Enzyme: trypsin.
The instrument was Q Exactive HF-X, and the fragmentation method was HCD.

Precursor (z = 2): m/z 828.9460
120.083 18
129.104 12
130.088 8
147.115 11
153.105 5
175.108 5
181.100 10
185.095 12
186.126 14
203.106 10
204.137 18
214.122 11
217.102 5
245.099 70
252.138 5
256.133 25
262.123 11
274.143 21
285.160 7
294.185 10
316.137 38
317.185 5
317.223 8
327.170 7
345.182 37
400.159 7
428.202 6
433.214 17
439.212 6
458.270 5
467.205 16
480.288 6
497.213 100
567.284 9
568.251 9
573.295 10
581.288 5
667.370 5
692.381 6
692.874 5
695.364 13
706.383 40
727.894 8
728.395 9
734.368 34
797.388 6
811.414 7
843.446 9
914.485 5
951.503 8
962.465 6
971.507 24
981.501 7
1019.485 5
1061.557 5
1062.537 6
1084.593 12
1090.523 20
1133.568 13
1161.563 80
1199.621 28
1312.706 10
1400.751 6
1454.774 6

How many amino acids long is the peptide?
Its length is 16 residues.

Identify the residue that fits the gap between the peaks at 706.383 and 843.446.
The gap comes to 137.063. The residue that fits is histidine (H), residue mass 137.059.

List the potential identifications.
TTAAIDLGAHPEYLGK
Chance of being right: 0.99
Runners-up: none close

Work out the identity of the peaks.
y1-H2O = 129.104; y1-NH3 = 130.088; y1 = 147.115; a2 = 175.108; b2-H2O = 185.095; y2-H2O = 186.126; b2 = 203.106; y2 = 204.137; b3-H2O = 256.133; b3 = 274.143; a4 = 317.185; y3 = 317.223; b4-H2O = 327.170; b4 = 345.182; b5 = 458.270; y4 = 480.288; b6 = 573.295; y13++ = 692.381; y6 = 706.383; y14++ = 727.894; y14++ M+1 = 728.395; y7 = 843.446; y8 = 914.485; b10 = 951.503; y9 = 971.507; y10 = 1084.593; y11 = 1199.621; y12 = 1312.706; y14 = 1454.774

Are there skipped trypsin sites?
None present.

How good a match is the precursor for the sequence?
The computed m/z is 828.9332; the error is therefore +15.4 ppm.